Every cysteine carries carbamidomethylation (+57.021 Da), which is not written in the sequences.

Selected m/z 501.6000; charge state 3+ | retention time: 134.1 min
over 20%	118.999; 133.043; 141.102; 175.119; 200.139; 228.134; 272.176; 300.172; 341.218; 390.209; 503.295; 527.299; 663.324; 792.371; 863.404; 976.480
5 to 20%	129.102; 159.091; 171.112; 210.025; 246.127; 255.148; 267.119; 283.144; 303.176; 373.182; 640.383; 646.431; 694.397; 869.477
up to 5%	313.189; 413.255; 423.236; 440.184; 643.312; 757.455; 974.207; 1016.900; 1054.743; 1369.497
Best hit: NIIWIAECISQR
Reliability: very high, 99%
Modifications: only the fixed ones
Calculated mass: 1501.7711 Da
Error: +4.7 ppm
Matched intensity: 77%
Backbone bonds with an ion: 10 of 11
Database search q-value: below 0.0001
Stretches of unproven order: N1-I2
Peak identities: 175.119 y1 +R | 303.176 y2 +Q | 390.209 y3 +S | 503.295 y4 +I | 663.324 y5 +C | 792.371 y6 +E | 863.404 y7 +A | 976.480 y8 +I | 228.134 b2 +NI | 341.218 b3 +I | 527.299 b4 +W | 640.383 b5 +I | 373.182 y3-NH3 | 694.397 b6-NH3 | 200.139 a2 | 272.176 internal IW-CO | 300.172 internal IW | 413.255 internal IIW | 133.043 immonium C(cam) | 159.091 immonium W

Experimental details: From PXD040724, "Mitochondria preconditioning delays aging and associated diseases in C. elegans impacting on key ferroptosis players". Species sampled: Caenorhabditis elegans. Conditions of this sample: material: whole worms; extract: tryptic digest of worm lysate. Protease: trypsin. Instrument of acquisition: Q Exactive.